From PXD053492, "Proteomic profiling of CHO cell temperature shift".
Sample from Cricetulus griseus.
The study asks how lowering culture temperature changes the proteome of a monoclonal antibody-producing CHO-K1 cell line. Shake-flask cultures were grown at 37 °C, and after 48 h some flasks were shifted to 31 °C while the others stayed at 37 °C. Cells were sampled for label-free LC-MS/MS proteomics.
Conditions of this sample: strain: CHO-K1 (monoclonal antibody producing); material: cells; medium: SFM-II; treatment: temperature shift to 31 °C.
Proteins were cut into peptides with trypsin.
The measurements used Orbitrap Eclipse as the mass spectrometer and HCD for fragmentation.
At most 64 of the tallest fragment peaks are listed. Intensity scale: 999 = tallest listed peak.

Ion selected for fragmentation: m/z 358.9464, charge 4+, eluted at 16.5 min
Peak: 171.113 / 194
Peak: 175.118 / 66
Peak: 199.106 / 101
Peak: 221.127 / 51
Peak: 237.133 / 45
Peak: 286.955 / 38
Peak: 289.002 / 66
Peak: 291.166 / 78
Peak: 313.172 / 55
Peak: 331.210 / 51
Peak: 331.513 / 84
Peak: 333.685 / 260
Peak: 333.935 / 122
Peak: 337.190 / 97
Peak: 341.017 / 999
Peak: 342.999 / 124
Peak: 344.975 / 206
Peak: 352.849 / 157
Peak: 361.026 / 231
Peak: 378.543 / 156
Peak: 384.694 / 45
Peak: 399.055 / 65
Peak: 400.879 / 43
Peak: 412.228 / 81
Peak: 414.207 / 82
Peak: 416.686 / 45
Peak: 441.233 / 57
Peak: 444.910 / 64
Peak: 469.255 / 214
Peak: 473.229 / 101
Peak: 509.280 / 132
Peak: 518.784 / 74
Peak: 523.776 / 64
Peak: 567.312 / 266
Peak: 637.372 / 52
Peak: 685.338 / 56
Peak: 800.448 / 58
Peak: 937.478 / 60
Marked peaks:
  171.11 a2
  199.11 b2
  313.17 y8 3+
  333.69 y12 4+
  333.94 y12 4+ isotope
  378.54 y10 3+
  412.23 y4
  469.26 y8 2+
  509.28 y5
  518.78 y9 2+
  567.31 y10 2+
  637.37 y6
  800.45 y7
Suggested sequence: TPTPVHYKPHGAK (99%)
Elemental formula: C66H101N19O17
Monoisotopic mass: 1431.7623 Da
Precursor mass error: -4.0 ppm
Explained intensity: 37%
Bond coverage: 9 of 12
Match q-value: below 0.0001
Protein match: Large ribosomal subunit protein bL28m (Mrpl28, G3HBS6)
Location: 37-49
Organism: Cricetulus griseus
Precursor neutral mass: 1431.756 Da
Order not fixed by the main ion series: H10-K13